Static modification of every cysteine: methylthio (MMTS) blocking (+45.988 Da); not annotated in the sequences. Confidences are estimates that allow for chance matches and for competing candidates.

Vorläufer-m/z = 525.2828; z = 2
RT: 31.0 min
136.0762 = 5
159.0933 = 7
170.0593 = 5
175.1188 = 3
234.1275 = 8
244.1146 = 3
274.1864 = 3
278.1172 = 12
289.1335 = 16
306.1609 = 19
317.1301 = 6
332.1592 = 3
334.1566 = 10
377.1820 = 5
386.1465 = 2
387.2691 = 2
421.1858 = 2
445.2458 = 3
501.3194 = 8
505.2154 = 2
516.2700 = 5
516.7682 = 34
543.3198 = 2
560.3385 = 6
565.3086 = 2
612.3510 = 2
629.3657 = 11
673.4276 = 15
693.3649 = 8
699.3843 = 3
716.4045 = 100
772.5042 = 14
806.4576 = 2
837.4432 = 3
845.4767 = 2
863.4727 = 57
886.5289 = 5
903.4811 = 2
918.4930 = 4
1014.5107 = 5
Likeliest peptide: WFSQNIVR
Assignment confidence: 0.99
Mods: none | Monoisotopic mass: 1048.5454 Da | Precursor error: +5.4 ppm | Cleavages seen: 7 of 7 | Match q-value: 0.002 | Source protein: Ubiquitin fusion degradation protein 2, putative (Tb06.4M18.1010, Q584R0) | Protein positions: 615-622 | Species: Trypanosoma brucei | Order not shown by the fragments: none
Ions assigned: 175.1188 y1, 274.1864 y2, 387.2691 y3, 501.3194 y4, 629.3657 y5, 716.4045 y6, 863.4727 y7, 334.1566 b2, 421.1858 b3, 612.3510 y5-NH3, 699.3843 y6-NH3, 845.4767 y7-H2O, 306.1609 a2, 516.2700 precursor-H2O^2+, 516.7682 precursor-NH3^2+, 159.0933 immonium W
Probably mixed in: YNVLQVVSK/2 at m/z 525.30, with 278.1172 b2, 377.1820 b3, 560.3385 y5, 673.4276 y6, 886.5289 y8, 903.4811 b8

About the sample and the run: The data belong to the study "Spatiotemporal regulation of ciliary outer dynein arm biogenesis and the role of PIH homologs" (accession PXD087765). In terms of species, the sample is from Trypanosoma brucei. Recorded for this sample: genotype: PIH1D1 RNAi knockdown. Cleavage enzyme: trypsin. Recorded on TripleTOF 5600.